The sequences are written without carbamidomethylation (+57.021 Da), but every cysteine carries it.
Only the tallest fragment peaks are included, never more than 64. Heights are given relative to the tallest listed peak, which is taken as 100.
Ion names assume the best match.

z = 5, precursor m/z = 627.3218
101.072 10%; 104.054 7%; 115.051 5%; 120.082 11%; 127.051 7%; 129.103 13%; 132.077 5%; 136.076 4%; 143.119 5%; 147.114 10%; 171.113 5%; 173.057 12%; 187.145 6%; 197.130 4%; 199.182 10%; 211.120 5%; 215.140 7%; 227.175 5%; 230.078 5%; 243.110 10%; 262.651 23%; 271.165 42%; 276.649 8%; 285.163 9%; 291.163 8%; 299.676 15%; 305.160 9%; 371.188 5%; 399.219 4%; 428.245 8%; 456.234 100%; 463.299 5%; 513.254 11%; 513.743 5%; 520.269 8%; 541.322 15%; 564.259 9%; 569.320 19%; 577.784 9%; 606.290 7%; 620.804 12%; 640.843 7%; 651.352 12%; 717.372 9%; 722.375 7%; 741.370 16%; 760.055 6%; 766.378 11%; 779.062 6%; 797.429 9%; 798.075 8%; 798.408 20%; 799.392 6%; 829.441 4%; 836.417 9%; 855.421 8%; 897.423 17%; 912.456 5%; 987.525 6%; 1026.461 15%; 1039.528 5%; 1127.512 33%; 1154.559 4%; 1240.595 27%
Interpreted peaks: 101.072 = immonium Q, 104.054 = immonium M, 115.051 = internal GG, 129.103 = y1-18, 143.119 = internal IG-28, 147.114 = y1, 171.113 = internal IG, 173.057 = internal GD, 187.145 = internal LT-28, 197.130 = internal LT-18, 199.182 = internal IL-28, 211.120 = b2-17, 215.140 = internal LT, 227.175 = internal IL, 230.078 = internal GDG, 243.110 = internal NQ, 276.649 = b6-17^2+, 305.160 = b7-17^2+, 371.188 = b8^2+, 456.234 = b5, 541.322 = a6, 564.259 = y10^2+, 569.320 = b6, 620.804 = y11^2+, 651.352 = y6, 717.372 = y19^3+, 741.370 = b8, 760.055 = y21^3+, 766.378 = y7, 779.062 = y22^3+, 798.075 = y23^3+, 798.408 = y23^3+ isotope, 836.417 = y24^3+, 855.421 = b10, 897.423 = y8, 1026.461 = y9, 1127.512 = y10, 1240.595 = y11
What it could be:
1. ARGGNIGDGGGAADRVINQILTEMDGMSTKK | 0.99
Modified residues: none
Molecular formula: C127H218N42O46S2
Precursor error: +8.7 ppm
Share of listed intensity explained: 68%
Backbone bonds with an ion: 14 of 30
From protein: Transitional endoplasmic reticulum ATPase (VCP, P55072)
Protein's organism: Homo sapiens
Precursor neutral mass: 3131.573 Da

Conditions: Organism: Homo sapiens. The sample: material: cell line; clinical group: cervical cancer; strain: ME180. Proteins were subjected to digestion with trypsin. MS/MS fragmentation: HCD.